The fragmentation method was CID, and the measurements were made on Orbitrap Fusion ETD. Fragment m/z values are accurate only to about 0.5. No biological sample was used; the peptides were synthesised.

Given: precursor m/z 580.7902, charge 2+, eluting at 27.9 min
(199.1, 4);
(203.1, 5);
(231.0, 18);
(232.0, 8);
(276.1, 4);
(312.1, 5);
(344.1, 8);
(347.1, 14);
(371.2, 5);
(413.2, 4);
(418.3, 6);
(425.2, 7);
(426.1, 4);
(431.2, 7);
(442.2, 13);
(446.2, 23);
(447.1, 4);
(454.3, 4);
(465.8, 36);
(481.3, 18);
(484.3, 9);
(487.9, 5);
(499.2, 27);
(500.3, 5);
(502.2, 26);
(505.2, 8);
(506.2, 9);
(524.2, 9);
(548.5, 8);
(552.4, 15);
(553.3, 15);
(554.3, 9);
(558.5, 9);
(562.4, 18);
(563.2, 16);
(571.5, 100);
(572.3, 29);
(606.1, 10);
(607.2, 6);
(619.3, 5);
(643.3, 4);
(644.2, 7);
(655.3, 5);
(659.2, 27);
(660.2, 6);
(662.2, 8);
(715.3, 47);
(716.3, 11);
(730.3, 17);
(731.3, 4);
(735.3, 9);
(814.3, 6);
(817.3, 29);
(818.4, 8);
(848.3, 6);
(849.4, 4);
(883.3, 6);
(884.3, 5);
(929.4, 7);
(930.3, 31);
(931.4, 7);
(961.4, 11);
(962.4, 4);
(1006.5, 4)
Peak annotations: y2 = 232.0, y4 = 442.2, y5 = 499.2, y6 = 659.2, y7 = 730.3, y8 = 817.3, y9 = 930.3, y9^2+ = 465.8, b2 = 231.0, b3 = 344.1, b4 = 431.2, b5 = 502.2, b6 = 662.2, b9 = 929.4, y4-17 = 425.2, b4-18 = 413.2, b5-18 = 484.3, b6-18 = 644.2, a2 = 203.1, prec-18^2+ = 571.5, y5 13C = 500.3, y6 13C = 660.2, y7 13C = 731.3, y8 13C = 818.4, y9 13C = 931.4
Plausible peptides:
1. TELSAC[Carbamidomethyl]GPLGR [0.99]
Modified residues: carbamidomethylation on C6
Formula: C47H81N15O17S
Mass error: +0.2 ppm
Explained intensity: 52%
Bond coverage: 7 of 10
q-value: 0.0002
Neutral mass: 1159.566 Da
Residues the ladder does not order: T1-E2, P8-L9, G10-R11